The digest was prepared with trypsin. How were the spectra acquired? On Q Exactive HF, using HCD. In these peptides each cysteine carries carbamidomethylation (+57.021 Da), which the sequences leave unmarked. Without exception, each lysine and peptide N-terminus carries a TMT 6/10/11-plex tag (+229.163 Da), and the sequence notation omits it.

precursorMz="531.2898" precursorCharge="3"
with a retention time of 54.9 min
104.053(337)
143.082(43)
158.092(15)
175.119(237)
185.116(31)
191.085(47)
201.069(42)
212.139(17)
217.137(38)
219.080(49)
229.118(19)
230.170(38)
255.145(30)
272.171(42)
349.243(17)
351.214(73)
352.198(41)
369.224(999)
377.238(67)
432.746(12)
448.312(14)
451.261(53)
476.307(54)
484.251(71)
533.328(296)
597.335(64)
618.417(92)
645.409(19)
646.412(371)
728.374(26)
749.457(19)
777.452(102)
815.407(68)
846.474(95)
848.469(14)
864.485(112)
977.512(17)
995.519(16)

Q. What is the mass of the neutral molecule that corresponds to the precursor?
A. 1590.848 Da, from (m/z − 1.00728) × 3.

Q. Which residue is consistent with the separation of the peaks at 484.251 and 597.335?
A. The residue matching the gap of 113.084 is leucine or isoleucine (L/I), residue mass 113.084.

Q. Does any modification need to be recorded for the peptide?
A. The answer is no.

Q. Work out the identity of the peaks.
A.
* 104.053 = immonium M
* 158.092 = y1-NH3
* 175.119 = y1
* 185.116 = y3++
* 191.085 = internal-MS-CO
* 201.069 = internal-MS-H2O
* 219.080 = internal-MS
* 229.118 = internal-ID
* 230.170 = whole tag
* 255.145 = y2-NH3
* 272.171 = y2
* 349.243 = a1
* 351.214 = y3-H2O
* 352.198 = y3-NH3
* 369.224 = y3
* 377.238 = b1
* 448.312 = a2
* 476.307 = b2
* 484.251 = y4
* 533.328 = b3
* 597.335 = y5
* 618.417 = a4
* 646.412 = b4
* 728.374 = y6
* 749.457 = a5
* 777.452 = b5
* 815.407 = y7
* 846.474 = b6-H2O
* 864.485 = b6
* 977.512 = b7-H2O
* 995.519 = b7

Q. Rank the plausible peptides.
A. FVGLMSMIDPPR (99%)

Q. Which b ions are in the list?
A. b1, b2, b3, b4, b5, b6 and b7.

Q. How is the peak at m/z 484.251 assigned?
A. The ion y4 accounts for m/z 484.251: the last 4 residues (DPPR), charge 1+.

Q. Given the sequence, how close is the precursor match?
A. From the calculated m/z, 531.2894, an error of +0.7 ppm follows.